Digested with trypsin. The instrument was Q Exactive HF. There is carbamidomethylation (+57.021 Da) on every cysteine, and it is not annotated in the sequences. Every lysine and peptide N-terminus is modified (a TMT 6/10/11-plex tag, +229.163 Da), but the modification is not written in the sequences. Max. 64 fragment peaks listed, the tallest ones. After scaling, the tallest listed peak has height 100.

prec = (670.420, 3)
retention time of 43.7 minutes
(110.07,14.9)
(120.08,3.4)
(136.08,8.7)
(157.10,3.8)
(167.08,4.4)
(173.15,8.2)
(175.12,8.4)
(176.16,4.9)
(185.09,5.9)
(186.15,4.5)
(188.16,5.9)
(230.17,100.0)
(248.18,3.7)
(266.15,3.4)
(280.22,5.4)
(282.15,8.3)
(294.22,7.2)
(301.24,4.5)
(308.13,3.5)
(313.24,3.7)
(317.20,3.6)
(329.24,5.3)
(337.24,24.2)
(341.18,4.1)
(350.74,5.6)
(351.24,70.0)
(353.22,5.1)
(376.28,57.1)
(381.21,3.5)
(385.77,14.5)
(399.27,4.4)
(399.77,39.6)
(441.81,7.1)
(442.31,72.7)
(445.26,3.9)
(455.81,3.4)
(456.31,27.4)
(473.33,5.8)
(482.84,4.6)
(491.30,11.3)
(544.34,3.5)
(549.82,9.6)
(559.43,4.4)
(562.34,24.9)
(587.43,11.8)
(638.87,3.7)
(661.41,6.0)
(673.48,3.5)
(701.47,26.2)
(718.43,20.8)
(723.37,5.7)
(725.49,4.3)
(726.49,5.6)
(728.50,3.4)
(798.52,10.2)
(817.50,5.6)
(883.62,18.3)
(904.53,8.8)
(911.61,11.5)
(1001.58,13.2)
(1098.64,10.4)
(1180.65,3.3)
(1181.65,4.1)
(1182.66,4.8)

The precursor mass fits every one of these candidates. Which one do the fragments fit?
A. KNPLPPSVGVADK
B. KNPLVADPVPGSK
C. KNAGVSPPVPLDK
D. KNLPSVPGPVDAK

Candidate A, KNPLPPSVGVADK. b and y ions with a match: 18 for A, 12 for B, 7 for C and 12 for D.

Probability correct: 0.99
Fragment matches:
- 157.10: internal VG
- 167.08: internal PS-H2O
- 185.09: internal PS
- 230.17: intact tag
- 282.15: internal PPS
- 294.22: b1^2+
- 341.18: internal PSVG
- 351.24: b2^2+
- 376.28: y1
- 381.21: internal PPSV
- 399.77: b3^2+
- 456.31: b4^2+
- 491.30: y2
- 549.82: y9^2+
- 559.43: a1
- 562.34: y3
- 587.43: b1
- 661.41: y4
- 673.48: a2
- 701.47: b2
- 718.43: y5
- 798.52: b3
- 817.50: y6
- 883.62: a4
- 904.53: y7
- 911.61: b4
- 1001.58: y8
- 1098.64: y9